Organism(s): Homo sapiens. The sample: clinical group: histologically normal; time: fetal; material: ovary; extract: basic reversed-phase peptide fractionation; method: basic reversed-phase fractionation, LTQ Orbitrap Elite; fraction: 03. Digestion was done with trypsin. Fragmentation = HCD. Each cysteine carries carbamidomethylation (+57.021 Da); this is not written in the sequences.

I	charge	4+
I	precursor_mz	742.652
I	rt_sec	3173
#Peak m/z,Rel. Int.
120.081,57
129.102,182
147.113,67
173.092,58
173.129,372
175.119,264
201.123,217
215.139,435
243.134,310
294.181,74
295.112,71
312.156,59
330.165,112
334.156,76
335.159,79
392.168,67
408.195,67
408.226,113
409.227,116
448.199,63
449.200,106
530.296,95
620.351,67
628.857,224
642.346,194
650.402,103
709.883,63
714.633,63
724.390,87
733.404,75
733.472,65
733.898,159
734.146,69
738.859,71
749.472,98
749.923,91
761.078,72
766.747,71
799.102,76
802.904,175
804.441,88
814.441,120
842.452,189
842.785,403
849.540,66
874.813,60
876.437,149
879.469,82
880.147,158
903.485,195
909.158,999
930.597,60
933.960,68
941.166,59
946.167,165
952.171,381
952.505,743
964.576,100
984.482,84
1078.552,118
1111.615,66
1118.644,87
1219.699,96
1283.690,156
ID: LESLNIQREKEELEQREAELQKVR
Confidence: probable, 90%
PTMs: none | Cleavages seen: 10 of 23 | Protein match: Eukaryotic translation initiation factor 3 subunit A (EIF3A, Q14152) | Protein positions: 582-605 | Measured neutral mass: 2966.579 Da | Order not shown by the fragments: Q7-E11, L13-E14, Q15-V23
Assignments:
m/z 175.119: y1
m/z 215.139: a2
m/z 243.134: b2
m/z 312.156: b3-H2O
m/z 330.165: b3
m/z 628.857: y10++
m/z 749.923: y12++
m/z 766.747: y18+++
m/z 804.441: y19+++
m/z 814.441: y13++
m/z 842.452: y20+++
m/z 842.785: y20+++ 13C
m/z 880.147: y21+++
m/z 909.158: y22+++
m/z 952.171: y23+++
m/z 952.505: y23+++ 13C
m/z 1111.615: y9-NH3